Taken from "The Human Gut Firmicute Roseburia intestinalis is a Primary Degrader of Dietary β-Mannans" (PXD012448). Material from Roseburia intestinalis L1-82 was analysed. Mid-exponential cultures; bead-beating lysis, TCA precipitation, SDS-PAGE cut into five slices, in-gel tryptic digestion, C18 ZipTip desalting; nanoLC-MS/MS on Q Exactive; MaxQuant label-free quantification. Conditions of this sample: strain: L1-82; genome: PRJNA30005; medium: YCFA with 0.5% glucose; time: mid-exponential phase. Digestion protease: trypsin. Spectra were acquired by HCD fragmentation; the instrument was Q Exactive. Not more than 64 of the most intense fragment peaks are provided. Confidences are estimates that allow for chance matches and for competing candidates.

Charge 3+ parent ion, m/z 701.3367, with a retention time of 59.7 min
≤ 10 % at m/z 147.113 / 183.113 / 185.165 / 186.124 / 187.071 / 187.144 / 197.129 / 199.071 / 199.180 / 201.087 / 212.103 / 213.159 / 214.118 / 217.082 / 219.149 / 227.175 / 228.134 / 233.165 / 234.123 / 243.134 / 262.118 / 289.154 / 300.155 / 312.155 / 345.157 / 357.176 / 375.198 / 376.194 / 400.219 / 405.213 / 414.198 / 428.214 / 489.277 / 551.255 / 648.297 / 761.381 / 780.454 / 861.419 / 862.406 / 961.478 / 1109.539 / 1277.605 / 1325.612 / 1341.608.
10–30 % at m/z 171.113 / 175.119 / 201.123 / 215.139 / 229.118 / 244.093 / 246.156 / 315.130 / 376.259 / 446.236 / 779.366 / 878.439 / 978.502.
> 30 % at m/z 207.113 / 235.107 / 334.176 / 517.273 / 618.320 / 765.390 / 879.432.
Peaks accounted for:
y1	175.119
y2	246.156
y3	375.198
y4	446.236
y5	517.273
y6	618.320
y7	765.390
y8	879.432
y9	978.502
y12	1341.608
b2	235.107
b3	334.176
b4	405.213
b7	648.297
b8	761.381
y8-H2O	861.419
y8-NH3	862.406
y9-NH3	961.478
y12-CH4SO	1277.605
a2	207.113
VA internal	171.113
IS-H2O internal	183.113
VN-CO internal	186.124
AD internal	187.071
SE-H2O internal	199.071
AE internal	201.087
IS internal	201.123
VN internal	214.118
SE internal	217.082
VAG internal	228.134
DI internal	229.118
NF-CO internal	234.123
GAD internal	244.093
NF internal	262.118
ADI internal	300.155
AGAD internal	315.130
GADI internal	357.176
Candidate: SFVAGADISEM(ox)VNFTAAEAR
Chance of being right: 99%
Close rivals: none in contention
Formula: C90H140N24O32S; Precursor error: +4.6 ppm; Bond coverage: 14 of 19; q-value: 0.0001; Species: Roseburia intestinalis; Order taken from the database: S1-F2, G5-D7, S9-M11